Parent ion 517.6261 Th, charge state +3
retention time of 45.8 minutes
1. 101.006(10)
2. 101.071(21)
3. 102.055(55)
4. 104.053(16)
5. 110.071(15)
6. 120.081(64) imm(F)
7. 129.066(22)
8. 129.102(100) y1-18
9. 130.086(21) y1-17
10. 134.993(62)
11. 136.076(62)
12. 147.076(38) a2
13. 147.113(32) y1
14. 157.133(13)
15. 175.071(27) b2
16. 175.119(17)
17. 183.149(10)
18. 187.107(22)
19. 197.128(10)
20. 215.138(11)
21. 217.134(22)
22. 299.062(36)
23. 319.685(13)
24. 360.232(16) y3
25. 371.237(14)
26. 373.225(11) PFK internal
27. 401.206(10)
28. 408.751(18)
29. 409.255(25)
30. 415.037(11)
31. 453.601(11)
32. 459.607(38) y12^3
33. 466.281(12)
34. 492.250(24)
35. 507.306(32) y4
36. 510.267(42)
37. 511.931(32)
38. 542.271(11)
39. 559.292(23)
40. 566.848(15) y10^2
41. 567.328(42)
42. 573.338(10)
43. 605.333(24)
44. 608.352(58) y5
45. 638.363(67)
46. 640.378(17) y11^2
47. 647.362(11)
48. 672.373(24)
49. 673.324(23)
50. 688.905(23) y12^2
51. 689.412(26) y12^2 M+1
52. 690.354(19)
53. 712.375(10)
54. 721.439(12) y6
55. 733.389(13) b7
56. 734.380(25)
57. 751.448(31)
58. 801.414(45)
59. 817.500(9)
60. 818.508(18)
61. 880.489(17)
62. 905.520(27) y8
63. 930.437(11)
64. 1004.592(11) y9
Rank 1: SSPFKVSPLTFGRK (99%)
Modified residues: none
Chemical formula: C72H115N19O19
Calculated monoisotopic mass: 1549.8617 Da
Error: -3.3 ppm
Backbone bonds with an ion: 11 of 13
Protein: Caveolae-associated protein 2 (CAVIN2, O95810)
Location: 287-300
Species: Homo sapiens
Observed mass: 1549.856 Da
Residues whose order the peaks leave open: G12-R13

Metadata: Species sampled: Homo sapiens. Sample details: run type: fraction series; material: ureter tissue; clinical group: healthy; extract: whole tissue protein extract, OFFGel isoelectric focusing prefractionation, tryptic digest; method: Q Exactive, 120 min reversed-phase gradient, DDA; fraction: OFFGel fraction 3. The protease here was trypsin. The experiment used HCD for fragmentation.